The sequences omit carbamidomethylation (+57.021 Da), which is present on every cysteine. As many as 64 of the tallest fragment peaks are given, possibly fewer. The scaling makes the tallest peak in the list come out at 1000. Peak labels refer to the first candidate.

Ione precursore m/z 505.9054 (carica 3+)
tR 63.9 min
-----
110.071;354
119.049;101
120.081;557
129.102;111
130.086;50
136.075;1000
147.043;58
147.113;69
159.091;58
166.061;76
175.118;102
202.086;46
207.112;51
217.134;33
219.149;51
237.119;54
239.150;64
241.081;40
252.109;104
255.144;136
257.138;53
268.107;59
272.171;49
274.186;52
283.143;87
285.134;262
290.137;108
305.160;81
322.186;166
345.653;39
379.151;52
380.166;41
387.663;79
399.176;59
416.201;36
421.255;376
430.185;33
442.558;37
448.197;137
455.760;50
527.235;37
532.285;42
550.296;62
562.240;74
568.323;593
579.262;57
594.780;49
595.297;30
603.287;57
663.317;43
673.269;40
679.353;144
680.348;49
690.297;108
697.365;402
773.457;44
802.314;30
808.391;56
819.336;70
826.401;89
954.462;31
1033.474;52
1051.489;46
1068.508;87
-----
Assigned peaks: 110.071 [imm H] | 120.081 [imm F] | 136.075 [imm Y] | 252.109 [internal HN] | 257.138 [internal FH-CO] | 283.143 [a2] | 285.134 [internal FH] | 305.160 [y2-NH3] | 322.186 [y2] | 345.653 [b5++] | 380.166 [internal HNQ] | 399.176 [internal FHN] | 421.255 [y3] | 430.185 [b3-H2O] | 448.197 [b3] | 527.235 [internal FHNQ] | 532.285 [internal EFVR] | 562.240 [b4] | 568.323 [y4] | 603.287 [y9++] | 673.269 [b5-NH3] | 679.353 [y5-H2O] | 690.297 [b5] | 697.365 [y5] | 802.314 [b6-NH3] | 808.391 [y6-H2O] | 819.336 [b6] | 826.401 [y6] | 954.462 [y7] | 1051.489 [y8-NH3] | 1068.508 [y8]
Peptide: YFHNQEEFVRF
Probability correct: 0.99
Other possibilities: nothing close
Mods: none
Calculated monoisotopic mass: 1514.6943 Da
Measured neutral mass: 1514.694 Da

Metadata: Source organism: Homo sapiens. Experimental condition: material: lung tissue; clinical group: lung adenocarcinoma tumor; method: nanoLC-MS/MS, Q Exactive Plus, data-dependent, label-free. MS/MS fragmentation: HCD.